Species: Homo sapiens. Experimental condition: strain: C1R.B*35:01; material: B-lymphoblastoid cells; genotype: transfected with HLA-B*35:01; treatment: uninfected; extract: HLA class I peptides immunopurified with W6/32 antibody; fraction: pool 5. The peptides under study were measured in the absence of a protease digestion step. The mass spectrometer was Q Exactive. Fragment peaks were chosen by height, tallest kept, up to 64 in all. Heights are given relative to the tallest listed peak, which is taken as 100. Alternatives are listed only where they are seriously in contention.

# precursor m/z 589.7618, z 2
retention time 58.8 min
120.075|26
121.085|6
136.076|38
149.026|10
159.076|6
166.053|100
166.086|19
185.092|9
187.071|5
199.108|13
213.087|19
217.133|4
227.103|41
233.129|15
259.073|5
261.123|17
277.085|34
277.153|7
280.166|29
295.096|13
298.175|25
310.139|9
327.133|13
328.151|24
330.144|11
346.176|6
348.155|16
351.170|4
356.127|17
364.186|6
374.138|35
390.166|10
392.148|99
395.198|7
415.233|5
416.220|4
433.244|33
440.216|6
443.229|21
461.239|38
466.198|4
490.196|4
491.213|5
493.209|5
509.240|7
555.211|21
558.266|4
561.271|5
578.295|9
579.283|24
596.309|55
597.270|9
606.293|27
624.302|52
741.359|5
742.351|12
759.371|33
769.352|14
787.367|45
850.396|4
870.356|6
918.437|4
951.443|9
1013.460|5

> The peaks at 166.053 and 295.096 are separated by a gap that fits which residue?
The gap is 129.043, which matches glutamate (E), residue mass 129.043.

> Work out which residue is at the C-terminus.
Methionine [M].

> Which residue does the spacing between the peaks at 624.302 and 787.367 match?
With a residue mass of 163.063, tyrosine (Y) matches the gap of 163.065.

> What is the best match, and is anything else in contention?
YPSLYYPEM[Oxidation]
Confidence in the match: highly likely, 95%
Other possibilities: none

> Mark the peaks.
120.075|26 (?)
121.085|6 (?)
136.076|38 (imm Y)
149.026|10 (?)
159.076|6 (?)
166.053|100 (y(1))
166.086|19 (?)
185.092|9 (internal PS)
187.071|5 (?)
199.108|13 (internal PE-CO)
213.087|19 (?)
217.133|4 (?)
227.103|41 (internal PE)
233.129|15 (a(2))
259.073|5 (?)
261.123|17 (b(2))
277.085|34 (y(2)-H2O)
277.153|7 (internal LY)
280.166|29 (internal PSL-H2O)
295.096|13 (y(2))
298.175|25 (internal PSL)
310.139|9 (?)
327.133|13 (internal YY)
328.151|24 (y(3)-CH4SO)
330.144|11 (b(3)-H2O)
346.176|6 (internal SLY-H2O)
348.155|16 (b(3))
351.170|4 (?)
356.127|17 (?)
364.186|6 (internal SLY)
374.138|35 (y(3)-H2O)
390.166|10 (internal YPE)
392.148|99 (y(3))
395.198|7 (?)
415.233|5 (?)
416.220|4 (?)
433.244|33 (a(4))
440.216|6 (internal LYY)
443.229|21 (b(4)-H2O)
461.239|38 (b(4))
466.198|4 (?)
490.196|4 (?)
491.213|5 (y(4)-CH4SO)
493.209|5 (?)
509.240|7 (?)
555.211|21 (y(4))
558.266|4 (?)
561.271|5 (?)
578.295|9 (?)
579.283|24 (?)
596.309|55 (a(5))
597.270|9 (?)
606.293|27 (b(5)-H2O)
624.302|52 (b(5))
741.359|5 (?)
742.351|12 (?)
759.371|33 (a(6))
769.352|14 (b(6)-H2O)
787.367|45 (b(6))
850.396|4 (?)
870.356|6 (?)
918.437|4 (?)
951.443|9 (y(8)-CH4SO)
1013.460|5 (b(8))

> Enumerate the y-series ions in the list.
y1, y2, y3 and y4.

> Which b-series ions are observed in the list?
b2, b3, b4, b5, b6 and b8.

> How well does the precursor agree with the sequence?
A theoretical m/z of 589.7574 puts the error at +7.5 ppm.